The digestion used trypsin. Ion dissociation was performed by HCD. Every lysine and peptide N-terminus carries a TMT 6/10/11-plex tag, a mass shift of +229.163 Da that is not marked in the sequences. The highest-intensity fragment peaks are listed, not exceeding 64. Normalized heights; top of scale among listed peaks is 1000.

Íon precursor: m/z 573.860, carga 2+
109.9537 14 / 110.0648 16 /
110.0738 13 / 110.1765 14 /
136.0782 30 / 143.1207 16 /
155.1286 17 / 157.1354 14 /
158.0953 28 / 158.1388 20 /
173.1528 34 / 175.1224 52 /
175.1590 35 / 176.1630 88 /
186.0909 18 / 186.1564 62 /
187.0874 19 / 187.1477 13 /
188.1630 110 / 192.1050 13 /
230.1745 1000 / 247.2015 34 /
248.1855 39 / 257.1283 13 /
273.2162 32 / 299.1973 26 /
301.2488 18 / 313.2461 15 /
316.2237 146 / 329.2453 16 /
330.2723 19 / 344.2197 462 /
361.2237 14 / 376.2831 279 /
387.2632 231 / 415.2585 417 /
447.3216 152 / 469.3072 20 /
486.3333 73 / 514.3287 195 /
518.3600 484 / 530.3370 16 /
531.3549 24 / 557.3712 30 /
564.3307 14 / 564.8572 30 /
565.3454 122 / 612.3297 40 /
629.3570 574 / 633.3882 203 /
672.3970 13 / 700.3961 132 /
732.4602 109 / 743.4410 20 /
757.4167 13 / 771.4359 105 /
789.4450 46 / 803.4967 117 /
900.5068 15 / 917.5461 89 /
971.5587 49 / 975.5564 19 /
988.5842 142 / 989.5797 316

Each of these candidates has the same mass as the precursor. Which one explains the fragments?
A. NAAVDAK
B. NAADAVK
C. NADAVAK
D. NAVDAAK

(D)

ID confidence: highly likely
Fragment assignments: [(230.1745, "whole tag"), (316.2237, "a1"), (344.2197, "b1"), (376.2831, "y1"), (387.2632, "a2"), (415.2585, "b2"), (447.3216, "y2"), (486.3333, "a3"), (514.3287, "b3"), (518.3600, "y3"), (564.8572, "precursor-H2O++"), (565.3454, "precursor-NH3++"), (612.3297, "b4-NH3"), (629.3570, "b4"), (633.3882, "y4"), (672.3970, "a5"), (700.3961, "b5"), (732.4602, "y5"), (743.4410, "a6"), (771.4359, "b6"), (803.4967, "y6")]